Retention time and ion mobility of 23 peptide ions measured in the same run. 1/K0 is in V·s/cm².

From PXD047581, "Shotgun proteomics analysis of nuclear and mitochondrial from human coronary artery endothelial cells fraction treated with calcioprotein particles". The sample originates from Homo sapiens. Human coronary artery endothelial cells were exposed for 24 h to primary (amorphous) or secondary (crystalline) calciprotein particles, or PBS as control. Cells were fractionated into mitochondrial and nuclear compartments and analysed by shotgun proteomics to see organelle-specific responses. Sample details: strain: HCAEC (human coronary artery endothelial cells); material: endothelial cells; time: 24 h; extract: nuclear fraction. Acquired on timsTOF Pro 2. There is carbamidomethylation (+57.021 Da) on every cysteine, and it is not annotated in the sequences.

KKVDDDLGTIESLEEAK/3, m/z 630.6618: 24.9 min, 1/K0 0.839
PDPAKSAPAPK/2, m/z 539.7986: 7.4 min, 1/K0 0.872
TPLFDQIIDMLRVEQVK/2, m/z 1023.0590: 52.3 min, 1/K0 1.224
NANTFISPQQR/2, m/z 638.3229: 14.2 min, 1/K0 0.927
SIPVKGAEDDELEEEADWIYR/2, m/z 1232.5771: 39.1 min, 1/K0 1.263
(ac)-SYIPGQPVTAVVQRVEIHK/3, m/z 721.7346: 40.2 min, 1/K0 0.938
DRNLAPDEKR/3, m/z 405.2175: 7.0 min, 1/K0 0.719
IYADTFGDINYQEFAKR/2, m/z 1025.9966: 35.6 min, 1/K0 1.238
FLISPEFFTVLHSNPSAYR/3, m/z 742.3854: 48.9 min, 1/K0 0.982
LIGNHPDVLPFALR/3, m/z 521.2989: 37.7 min, 1/K0 0.815
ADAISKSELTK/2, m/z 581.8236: 9.3 min, 1/K0 0.912
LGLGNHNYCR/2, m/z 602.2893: 10.2 min, 1/K0 0.928
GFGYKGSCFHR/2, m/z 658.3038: 10.2 min, 1/K0 0.971
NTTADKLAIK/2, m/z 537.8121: 9.8 min, 1/K0 0.892
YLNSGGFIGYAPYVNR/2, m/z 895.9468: 37.2 min, 1/K0 1.124
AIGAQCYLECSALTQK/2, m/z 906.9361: 29.5 min, 1/K0 1.127
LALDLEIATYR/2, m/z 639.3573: 41.0 min, 1/K0 0.950
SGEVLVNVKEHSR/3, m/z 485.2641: 9.5 min, 1/K0 0.763
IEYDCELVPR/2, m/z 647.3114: 25.6 min, 1/K0 0.955
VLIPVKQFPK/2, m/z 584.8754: 24.2 min, 1/K0 0.974
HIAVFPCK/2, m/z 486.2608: 14.0 min, 1/K0 0.822
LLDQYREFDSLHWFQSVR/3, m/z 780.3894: 43.6 min, 1/K0 0.995
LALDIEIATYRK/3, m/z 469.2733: 32.6 min, 1/K0 0.809